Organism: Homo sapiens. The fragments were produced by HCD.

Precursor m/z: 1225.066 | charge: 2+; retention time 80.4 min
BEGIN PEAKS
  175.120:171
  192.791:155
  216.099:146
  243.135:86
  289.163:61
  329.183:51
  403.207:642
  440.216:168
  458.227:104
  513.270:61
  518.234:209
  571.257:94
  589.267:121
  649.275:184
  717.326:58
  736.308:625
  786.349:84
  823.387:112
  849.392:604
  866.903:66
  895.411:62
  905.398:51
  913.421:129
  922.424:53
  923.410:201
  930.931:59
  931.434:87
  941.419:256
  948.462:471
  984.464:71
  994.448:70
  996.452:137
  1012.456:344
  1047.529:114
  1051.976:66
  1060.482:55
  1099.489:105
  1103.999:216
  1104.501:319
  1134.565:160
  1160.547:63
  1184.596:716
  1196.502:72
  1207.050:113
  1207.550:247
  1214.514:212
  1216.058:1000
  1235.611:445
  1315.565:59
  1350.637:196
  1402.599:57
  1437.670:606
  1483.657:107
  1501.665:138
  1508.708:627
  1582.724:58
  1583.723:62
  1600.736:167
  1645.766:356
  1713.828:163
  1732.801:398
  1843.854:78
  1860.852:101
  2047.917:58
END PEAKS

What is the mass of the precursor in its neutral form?
Evaluating 2 × (m/z − 1.00728) gives 2448.117 Da.

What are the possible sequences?
ELSQMQSHASDTSVVLSMDNNR (firm, 99%)

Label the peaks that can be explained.
175.12 [y1] | 216.10 [SQ internal] | 243.14 [b2] | 289.16 [y2] | 329.18 [LSQ internal] | 403.21 [y3] | 440.22 [b4-H2O] | 458.23 [b4] | 518.23 [y4] | 571.26 [b5-H2O] | 589.27 [b5] | 649.28 [y5] | 717.33 [b6] | 736.31 [y6] | 786.35 [b7-H2O] | 823.39 [y15^2] | 849.39 [y7] | 866.90 [y16^2] | 913.42 [a8] | 922.42 [y17-NH3^2] | 923.41 [b8-H2O] | 930.93 [y17^2] | 931.43 [y8-NH3] | 941.42 [b8] | 948.46 [y8] | 984.46 [a9] | 994.45 [b9-H2O] | 996.45 [y18^2] | 1012.46 [b9] | 1047.53 [y9] | 1051.98 [y19-NH3^2] | 1060.48 [y19^2] | 1099.49 [b10] | 1104.00 [y20^2] | 1104.50 [y20^2 M+1] | 1134.57 [y10] | 1160.55 [y21^2] | 1196.50 [b11-H2O] | 1214.51 [b11] | 1216.06 [p-H2O^2] | 1235.61 [y11] | 1315.57 [b12] | 1350.64 [y12] | 1402.60 [b13] | 1437.67 [y13] | 1483.66 [b14-H2O] | 1501.67 [b14] | 1508.71 [y14] | 1582.72 [b15-H2O] | 1583.72 [b15-H2O M+1] | 1600.74 [b15] | 1645.77 [y15] | 1713.83 [b16] | 1732.80 [y16] | 1860.85 [y17]

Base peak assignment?
m/z 1216.058, ion p-H2O^2, the whole peptide after loss of water.

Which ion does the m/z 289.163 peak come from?
The annotation at m/z 289.163 is y2, which stands for the last 2 residues (NR), charge 1+.

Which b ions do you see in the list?
b2, b4, b5, b6, b8, b9, b10, b11, b12, b13, b14, b15 and b16.

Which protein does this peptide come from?
Keratin, type II cytoskeletal 2 oral (KRT76, Q01546), residues 325 to 346.